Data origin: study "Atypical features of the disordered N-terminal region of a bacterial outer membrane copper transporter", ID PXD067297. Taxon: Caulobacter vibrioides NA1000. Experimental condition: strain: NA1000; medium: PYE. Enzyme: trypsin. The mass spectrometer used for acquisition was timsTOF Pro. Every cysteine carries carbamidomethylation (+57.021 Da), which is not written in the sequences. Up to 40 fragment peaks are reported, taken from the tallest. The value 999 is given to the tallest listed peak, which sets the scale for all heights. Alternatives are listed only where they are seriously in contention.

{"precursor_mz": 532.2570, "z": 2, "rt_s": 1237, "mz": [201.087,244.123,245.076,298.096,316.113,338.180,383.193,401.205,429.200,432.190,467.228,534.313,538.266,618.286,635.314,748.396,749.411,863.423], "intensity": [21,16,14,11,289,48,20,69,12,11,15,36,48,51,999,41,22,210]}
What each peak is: 338.18 is y2, 467.23 is y3, 538.27 is y4, 635.31 is y5, 748.40 is y6, 863.42 is y7, 201.09 is b2, 316.11 is b3, 429.20 is b4, 618.29 is y5-17, 401.21 is a4, 245.08 is internal ED
Proposed sequence: AEDIPAEYR - 99%
PTMs: none
Calculated monoisotopic mass: 1062.4982 Da
Precursor error: +1.2 ppm
Bond coverage: 6 of 8
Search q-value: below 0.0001
Taxon: Caulobacter vibrioides
Measured neutral mass: 1062.499 Da
Stretches of unproven order: A1-E2, Y8-R9